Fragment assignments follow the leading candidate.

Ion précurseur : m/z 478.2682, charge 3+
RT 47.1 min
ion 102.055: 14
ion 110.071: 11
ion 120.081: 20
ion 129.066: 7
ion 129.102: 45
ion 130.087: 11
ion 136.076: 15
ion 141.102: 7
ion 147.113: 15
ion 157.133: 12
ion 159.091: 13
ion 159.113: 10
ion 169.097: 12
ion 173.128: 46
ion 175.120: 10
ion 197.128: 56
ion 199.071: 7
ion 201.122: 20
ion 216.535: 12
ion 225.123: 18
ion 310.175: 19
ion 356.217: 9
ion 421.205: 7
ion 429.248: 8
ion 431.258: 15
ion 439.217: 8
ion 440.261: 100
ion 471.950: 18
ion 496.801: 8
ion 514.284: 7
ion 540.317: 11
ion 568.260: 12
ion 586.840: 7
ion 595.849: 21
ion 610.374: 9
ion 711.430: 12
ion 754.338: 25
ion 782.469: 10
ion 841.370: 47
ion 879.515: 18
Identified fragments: 102.055: imm(E), 110.071: imm(H), 129.102: y1-H2O, 130.087: y1-NH3, 141.102: internal-PA-CO, 147.113: y1, 169.097: internal-PA, 197.128: a2, 225.123: b2, 356.217: y6++, 431.258: y8-H2O++, 440.261: y8++, 496.801: y9++, 540.317: y10++, 610.374: y5, 711.430: y6, 782.469: y7, 879.515: y8
Best hit: [Gln->pyro-Glu]-QLESLPATHIRGK
Conf.: very strong
Other candidates: none
Elemental formula: C63H105N19O19; Explained intensity: 52%; Taxon: Mus musculus; Residues whose order the peaks leave open: Q1-L2, H9-G12
Looks chimeric with: ISWEEYK [z=2] - 201.122: b2, 310.175: y2, 439.217: y3, 568.260: y4, 754.338: y5, 841.370: y6

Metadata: The sample was sourced from Mus musculus. The sample was digested using trypsin. Data were collected with HCD fragmentation on Q Exactive HF-X.